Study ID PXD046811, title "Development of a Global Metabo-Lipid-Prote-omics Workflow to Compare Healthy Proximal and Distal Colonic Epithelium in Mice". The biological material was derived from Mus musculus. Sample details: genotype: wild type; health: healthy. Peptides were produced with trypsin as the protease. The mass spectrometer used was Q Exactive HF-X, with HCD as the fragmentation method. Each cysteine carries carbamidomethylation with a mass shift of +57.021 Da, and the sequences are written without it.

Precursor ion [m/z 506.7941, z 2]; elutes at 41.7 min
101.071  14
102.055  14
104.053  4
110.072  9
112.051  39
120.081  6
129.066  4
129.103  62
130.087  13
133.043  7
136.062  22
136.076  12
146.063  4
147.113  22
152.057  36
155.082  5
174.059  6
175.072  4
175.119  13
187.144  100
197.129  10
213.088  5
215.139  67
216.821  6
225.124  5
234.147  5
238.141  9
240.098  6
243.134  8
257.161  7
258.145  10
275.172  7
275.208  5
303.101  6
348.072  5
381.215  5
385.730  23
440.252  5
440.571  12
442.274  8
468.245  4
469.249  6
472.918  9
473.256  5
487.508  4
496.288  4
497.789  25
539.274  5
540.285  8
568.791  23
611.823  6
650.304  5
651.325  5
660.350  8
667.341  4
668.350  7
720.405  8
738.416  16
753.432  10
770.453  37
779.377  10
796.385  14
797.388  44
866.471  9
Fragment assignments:
147.11: y1
275.17: y2
770.45: y6
385.73: y6^2+
442.27: y7^2+
243.13: b2
496.29: b4
738.42: b6
866.47: b7
129.10: y1-H2O
130.09: y1-NH3
257.16: y2-H2O
258.15: y2-NH3
753.43: y6-NH3
225.12: b2-H2O
720.41: b6-H2O
102.06: a1
215.14: a2
497.79: prec-H2O^2+
101.07: immonium Q
Putative peptide: ELPRLEQK
Confidence: almost certain
Mods: none; Monoisotopic mass: 1011.5713 Da; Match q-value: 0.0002; Species: Mus musculus; Neutral mass: 1011.574 Da
Likely interfering peptide: TIEQASFSK [z=2] - y2 234.15, y3 381.22, y4 468.25, y6 667.34, y7 796.39